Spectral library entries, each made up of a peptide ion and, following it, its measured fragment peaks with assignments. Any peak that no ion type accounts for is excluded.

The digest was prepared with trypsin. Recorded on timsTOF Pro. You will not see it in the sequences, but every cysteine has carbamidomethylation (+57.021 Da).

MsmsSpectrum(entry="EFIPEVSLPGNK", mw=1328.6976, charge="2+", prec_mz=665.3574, ms2=[
    (1053.598, 0.14, "y10"),
    (940.508, 1.00, "y9"),
    (923.483, 0.03, "y9-17"),
    (922.491, 0.02, "y9-18"),
    (843.457, 0.10, "y8"),
    (825.443, 0.03, "y8-18"),
    (714.413, 0.20, "y7"),
    (615.345, 0.17, "y6"),
    (526.286, 0.01, "int. PEVSL"),
    (511.283, 0.02, "y5-17"),
    (415.229, 0.44, "y4"),
    (413.200, 0.01, "int. PEVS"),
    (398.201, 0.03, "y4-17"),
    (397.220, 0.02, "y4-18"),
    (340.187, 0.02, "int. IPE"),
    (326.172, 0.06, "int. PEV"),
    (298.174, 0.02, "int. SLP"),
    (277.119, 0.11, "b2"),
    (249.125, 0.14, "a2")
])
Conf.: confident, 99%

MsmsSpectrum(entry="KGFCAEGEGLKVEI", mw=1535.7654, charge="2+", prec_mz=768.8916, ms2=[
    (1536.774, 1.00, "precursor"),
    (1408.682, 0.03, "y13"),
    (1387.669, 0.07, "b13-18"),
    (1276.634, 0.55, "b12"),
    (1259.625, 0.07, "b12-17"),
    (1248.639, 0.08, "a12"),
    (1177.568, 0.03, "b11"),
    (1049.470, 0.46, "b10"),
    (1044.559, 0.02, "y10"),
    (1032.447, 0.02, "b10-17"),
    (1021.477, 0.09, "a10"),
    (936.391, 0.08, "b9"),
    (879.364, 0.14, "b8"),
    (851.376, 0.03, "a8"),
    (844.476, 0.04, "y8"),
    (760.387, 0.10, "precursor-17(2+)"),
    (750.328, 0.06, "b7"),
    (703.339, 0.31, "b13(2+)"),
    (693.304, 0.05, "b6"),
    (629.818, 0.06, "b12-18(2+)"),
    (564.258, 0.03, "b5"),
    (493.227, 0.03, "b4"),
    (488.305, 0.04, "y4"),
    (360.216, 0.05, "y3")
])
Conf.: confident, 99%

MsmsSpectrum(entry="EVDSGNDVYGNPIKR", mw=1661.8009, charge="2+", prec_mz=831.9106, ms2=[
    (1662.806, 1.00, "precursor"),
    (1434.698, 0.10, "y13"),
    (1232.644, 0.04, "y11"),
    (1061.569, 0.02, "y9"),
    (946.546, 0.04, "y8"),
    (847.473, 0.13, "y7"),
    (799.323, 0.03, "b8-17"),
    (717.265, 0.04, "b7"),
    (699.251, 0.04, "b7-18"),
    (684.415, 0.11, "y6"),
    (660.841, 0.05, "y12(2+) M+1"),
    (660.334, 0.03, "y12(2+)"),
    (627.388, 0.03, "y5"),
    (585.215, 0.01, "b6-17"),
    (513.348, 0.04, "y4"),
    (326.136, 0.01, "b3-18")
])
Conf.: confident, 99%